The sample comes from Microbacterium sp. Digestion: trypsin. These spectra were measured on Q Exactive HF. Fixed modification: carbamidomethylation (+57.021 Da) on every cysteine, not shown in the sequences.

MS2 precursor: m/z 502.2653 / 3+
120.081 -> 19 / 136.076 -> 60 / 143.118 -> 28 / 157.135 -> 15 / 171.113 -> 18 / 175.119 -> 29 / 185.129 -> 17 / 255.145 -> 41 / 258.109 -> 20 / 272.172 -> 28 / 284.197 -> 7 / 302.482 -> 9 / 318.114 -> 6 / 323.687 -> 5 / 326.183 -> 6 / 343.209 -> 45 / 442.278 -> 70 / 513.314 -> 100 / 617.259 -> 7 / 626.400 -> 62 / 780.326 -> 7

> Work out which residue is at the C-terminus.
Arginine (R)

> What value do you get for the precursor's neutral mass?
In daltons, 1503.774, from (m/z − 1.00728) × 3.

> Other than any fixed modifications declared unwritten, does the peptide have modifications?
No reportable modification.

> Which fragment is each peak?
175.12 -> y1 | 272.17 -> y2 | 343.21 -> y3 | 442.28 -> y4 | 513.31 -> y5 | 626.40 -> y6 | 171.11 -> b2 | 617.26 -> b6 | 780.33 -> b7 | 255.15 -> y2-NH3 | 326.18 -> y3-NH3 | 143.12 -> a2 | 157.14 -> int. LA-CO | 185.13 -> int. LA | 258.11 -> int. GEA | 284.20 -> int. VLA | 318.11 -> int. AMD | 136.08 -> Y immonium

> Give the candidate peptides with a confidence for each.
1. IGEAMDYVLAVAPR: confident, 98%

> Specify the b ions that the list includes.
b2, b6 and b7.